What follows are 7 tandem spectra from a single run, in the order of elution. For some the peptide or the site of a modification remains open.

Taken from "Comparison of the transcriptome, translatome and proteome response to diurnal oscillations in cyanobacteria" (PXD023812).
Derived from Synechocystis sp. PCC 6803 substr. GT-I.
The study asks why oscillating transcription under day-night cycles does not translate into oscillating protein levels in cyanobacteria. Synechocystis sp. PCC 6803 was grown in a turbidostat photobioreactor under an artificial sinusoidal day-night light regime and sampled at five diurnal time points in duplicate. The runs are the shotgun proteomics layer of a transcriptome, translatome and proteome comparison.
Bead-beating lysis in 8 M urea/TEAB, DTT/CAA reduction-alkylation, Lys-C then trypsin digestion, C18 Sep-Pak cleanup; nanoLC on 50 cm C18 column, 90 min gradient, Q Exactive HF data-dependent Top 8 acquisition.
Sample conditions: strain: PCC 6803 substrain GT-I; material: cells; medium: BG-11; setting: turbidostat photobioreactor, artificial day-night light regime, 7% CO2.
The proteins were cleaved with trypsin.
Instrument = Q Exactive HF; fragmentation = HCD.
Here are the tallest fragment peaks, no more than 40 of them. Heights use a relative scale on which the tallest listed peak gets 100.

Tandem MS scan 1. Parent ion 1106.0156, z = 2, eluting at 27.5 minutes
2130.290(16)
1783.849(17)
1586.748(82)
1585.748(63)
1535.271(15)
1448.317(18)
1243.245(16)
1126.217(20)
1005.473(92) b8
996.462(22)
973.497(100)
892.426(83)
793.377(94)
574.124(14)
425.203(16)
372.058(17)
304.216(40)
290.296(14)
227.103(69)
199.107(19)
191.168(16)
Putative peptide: RSGEFELWRTFGYEDYR - tentative
Measured neutral mass: 2210.017 Da

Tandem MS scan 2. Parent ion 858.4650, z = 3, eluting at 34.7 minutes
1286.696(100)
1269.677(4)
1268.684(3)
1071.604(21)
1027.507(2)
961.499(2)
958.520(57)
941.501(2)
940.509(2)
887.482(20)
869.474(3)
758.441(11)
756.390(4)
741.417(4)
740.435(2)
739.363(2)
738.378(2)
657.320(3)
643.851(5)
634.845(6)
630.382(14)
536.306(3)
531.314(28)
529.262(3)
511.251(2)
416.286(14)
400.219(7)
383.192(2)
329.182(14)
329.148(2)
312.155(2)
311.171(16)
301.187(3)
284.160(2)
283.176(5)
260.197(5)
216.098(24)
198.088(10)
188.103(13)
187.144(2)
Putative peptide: no confident match
Measured neutral mass: 2572.373 Da

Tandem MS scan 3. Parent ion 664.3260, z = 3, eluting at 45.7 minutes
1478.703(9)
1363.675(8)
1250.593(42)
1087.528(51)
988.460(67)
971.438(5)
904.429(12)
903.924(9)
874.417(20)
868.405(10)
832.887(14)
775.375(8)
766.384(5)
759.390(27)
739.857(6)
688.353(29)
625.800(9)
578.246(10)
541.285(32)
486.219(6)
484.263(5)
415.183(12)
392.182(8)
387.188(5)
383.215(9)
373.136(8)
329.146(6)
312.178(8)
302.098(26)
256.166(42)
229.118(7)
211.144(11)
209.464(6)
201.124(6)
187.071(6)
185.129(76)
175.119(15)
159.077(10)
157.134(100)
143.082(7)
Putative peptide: unassigned
Measured neutral mass: 1989.956 Da

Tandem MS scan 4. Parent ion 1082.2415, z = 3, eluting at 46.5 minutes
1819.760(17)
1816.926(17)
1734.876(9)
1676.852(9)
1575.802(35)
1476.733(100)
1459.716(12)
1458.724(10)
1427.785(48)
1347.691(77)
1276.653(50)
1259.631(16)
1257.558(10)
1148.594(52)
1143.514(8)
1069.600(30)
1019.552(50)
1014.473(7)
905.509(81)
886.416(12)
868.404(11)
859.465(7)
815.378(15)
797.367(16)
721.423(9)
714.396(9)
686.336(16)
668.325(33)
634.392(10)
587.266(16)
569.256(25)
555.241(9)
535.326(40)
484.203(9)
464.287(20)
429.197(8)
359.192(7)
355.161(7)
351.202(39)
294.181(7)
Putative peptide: no confident match
Measured neutral mass: 3243.703 Da

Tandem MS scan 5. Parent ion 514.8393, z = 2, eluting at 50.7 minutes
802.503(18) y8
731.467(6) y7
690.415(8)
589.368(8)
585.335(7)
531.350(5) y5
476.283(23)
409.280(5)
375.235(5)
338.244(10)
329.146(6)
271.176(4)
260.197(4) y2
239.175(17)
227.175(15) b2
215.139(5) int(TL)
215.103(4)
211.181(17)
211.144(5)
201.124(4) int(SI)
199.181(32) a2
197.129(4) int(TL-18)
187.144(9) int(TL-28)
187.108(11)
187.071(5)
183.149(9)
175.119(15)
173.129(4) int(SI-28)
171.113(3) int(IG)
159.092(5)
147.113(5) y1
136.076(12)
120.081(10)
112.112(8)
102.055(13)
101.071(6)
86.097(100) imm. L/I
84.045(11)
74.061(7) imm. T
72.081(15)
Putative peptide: ILASIGTLLK - fair
Measured neutral mass: 1027.664 Da

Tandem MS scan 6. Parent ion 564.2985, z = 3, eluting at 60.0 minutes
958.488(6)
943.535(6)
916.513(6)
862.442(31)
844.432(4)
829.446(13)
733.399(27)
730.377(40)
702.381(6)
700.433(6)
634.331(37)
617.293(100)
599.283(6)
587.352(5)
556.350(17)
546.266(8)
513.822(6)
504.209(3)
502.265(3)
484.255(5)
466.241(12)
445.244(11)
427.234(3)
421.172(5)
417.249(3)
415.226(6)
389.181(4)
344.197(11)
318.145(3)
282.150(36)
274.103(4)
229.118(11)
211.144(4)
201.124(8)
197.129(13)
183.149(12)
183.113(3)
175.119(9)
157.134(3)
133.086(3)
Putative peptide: unknown
Measured neutral mass: 1689.874 Da

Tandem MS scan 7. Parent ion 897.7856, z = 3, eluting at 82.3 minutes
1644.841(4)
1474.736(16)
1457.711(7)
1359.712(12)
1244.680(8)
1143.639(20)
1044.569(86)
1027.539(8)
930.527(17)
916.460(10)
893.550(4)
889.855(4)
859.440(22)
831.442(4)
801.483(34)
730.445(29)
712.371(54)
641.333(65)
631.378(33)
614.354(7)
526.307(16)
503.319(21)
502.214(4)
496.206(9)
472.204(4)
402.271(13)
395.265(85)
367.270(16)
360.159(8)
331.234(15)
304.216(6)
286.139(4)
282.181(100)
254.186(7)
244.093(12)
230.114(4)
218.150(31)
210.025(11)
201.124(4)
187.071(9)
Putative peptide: not identified
Measured neutral mass: 2690.335 Da